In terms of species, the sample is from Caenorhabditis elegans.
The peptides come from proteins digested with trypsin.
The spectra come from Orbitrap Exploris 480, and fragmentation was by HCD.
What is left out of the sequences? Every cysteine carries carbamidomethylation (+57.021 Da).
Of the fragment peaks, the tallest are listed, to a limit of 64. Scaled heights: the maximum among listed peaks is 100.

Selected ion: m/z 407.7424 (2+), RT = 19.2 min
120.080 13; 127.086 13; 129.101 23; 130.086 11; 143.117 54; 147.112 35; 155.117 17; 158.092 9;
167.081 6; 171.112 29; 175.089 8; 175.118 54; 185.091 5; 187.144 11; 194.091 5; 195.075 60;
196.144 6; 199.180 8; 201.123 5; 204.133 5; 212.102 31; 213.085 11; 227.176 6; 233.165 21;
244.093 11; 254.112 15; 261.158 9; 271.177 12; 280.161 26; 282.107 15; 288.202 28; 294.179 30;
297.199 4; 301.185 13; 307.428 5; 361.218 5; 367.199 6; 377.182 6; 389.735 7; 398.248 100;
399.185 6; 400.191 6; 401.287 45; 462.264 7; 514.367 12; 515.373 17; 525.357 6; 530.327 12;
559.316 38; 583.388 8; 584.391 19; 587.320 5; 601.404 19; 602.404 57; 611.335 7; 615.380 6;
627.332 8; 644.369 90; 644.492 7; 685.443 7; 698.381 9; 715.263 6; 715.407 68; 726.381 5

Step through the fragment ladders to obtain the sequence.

The neutral mass is 813.470 Da for the 2+ precursor at m/z 407.7424.

y series, C-terminal end first, starting from the mass of water plus a proton (19.018):
y1 175.118: +156.100 = R
y2 288.202: +113.084 = L/I
y3 401.287: +113.085 = L/I
y4 530.327: +129.040 = E
y5 644.369: +114.042 = N
y6 715.407: +71.038 = A
Difference between MH+ and the last y ion: 99.07 = V

The assignment is VANEIIR, and calculation gives its mass as 813.471 Da. Note that the steps do not separate L from I.

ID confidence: 0.99
Peak assignments: a2 143.117, y1-NH3 158.092, b2 171.112, y1 175.118, y2-NH3 271.177, y2 288.202, y3 401.287, y4 530.327, y5 644.369, y6-NH3 698.381, y6 715.407